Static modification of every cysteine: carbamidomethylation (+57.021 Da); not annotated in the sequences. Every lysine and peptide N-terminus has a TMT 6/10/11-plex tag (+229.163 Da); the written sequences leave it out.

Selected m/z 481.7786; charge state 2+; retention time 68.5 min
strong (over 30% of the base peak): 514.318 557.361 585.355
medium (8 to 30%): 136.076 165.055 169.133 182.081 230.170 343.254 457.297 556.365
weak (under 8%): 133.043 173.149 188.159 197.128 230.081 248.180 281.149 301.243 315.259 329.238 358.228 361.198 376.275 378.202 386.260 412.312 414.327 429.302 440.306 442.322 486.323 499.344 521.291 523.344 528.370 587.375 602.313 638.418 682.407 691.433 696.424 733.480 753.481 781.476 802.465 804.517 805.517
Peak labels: y1 (182.08); y2 (281.15); y3 (378.20); b1 (329.24); b2 (386.26); b3 (457.30); b4 (514.32); b5 (585.36); b6 (682.41); b7 (781.48); a1 (301.24); a3 (429.30); a4 (486.32); a5 (557.36); a7 (753.48); int(PV-CO) (169.13); int(PV) (197.13); imm. Y (136.08); tag ion (230.17)
Rank 1: VGAGAPVY
Conf.: 0.99
Modified residues: only the fixed ones
Elemental formula: C42[13C]4H72N9[15N]O12
Calculated monoisotopic mass: 961.5436 Da
Cleavages seen: 7 of 7
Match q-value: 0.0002
Measured neutral mass: 961.543 Da
Termini: one end was not made by the enzyme
Order taken from the database: none

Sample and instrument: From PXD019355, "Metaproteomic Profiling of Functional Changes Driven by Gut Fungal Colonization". The sample was taken from Mus musculus. Gnotobiotic mice were colonized with a bacterial consortium, a fungal consortium, both, or kept germ-free to study how gut fungi change the host proteome. Jejunal tissue was analysed with TMT 6-plex labelling, with several samples mixed in each run. Sample details: material: jejunal tissue. enzyme=trypsin. Acquisition: HCD on Orbitrap Fusion Lumos.